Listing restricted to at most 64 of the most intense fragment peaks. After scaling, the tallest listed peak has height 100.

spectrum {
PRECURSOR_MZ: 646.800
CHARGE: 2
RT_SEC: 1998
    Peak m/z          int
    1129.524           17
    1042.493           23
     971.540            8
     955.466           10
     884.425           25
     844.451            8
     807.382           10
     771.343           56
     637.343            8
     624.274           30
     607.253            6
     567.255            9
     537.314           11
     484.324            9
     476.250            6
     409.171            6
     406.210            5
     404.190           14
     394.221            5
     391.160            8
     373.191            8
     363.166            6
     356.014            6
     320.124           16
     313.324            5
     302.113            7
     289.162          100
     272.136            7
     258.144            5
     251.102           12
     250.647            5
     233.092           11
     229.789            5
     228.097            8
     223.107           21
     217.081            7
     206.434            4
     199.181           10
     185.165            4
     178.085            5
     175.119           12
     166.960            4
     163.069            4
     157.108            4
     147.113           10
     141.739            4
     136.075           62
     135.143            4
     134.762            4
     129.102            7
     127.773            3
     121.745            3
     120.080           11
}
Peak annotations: 120.080 [imm. F] | 136.075 [imm. Y] | 157.108 [y1-H2O] | 175.119 [y1] | 223.107 [a2] | 233.092 [b2-H2O] | 251.102 [b2] | 272.136 [y2-NH3] | 289.162 [y2] | 320.124 [b3-H2O] | 391.160 [b4-H2O] | 404.190 [y3] | 409.171 [b4] | 567.255 [y4] | 607.253 [y5-NH3] | 624.274 [y5] | 771.343 [y6] | 884.425 [y7] | 955.466 [y8] | 1042.493 [y9] | 1129.524 [y10]
Candidates:
* YSSALFGYN(deam)NR, probability 98%
Explained intensity: 70% | Backbone bonds with an ion: 10 of 10 | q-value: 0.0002 | Organism: Flavobacterium johnsoniae | Neutral mass: 1291.585 Da

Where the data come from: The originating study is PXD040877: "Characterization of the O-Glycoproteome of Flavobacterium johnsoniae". The sample was obtained from Flavobacterium johnsoniae UW101. Experimental condition: strain: UW101; extract: SDS-PAGE gel bands, trypsin digest. Enzymatic digestion was performed using trypsin. Instrument of acquisition: Orbitrap Fusion Lumos.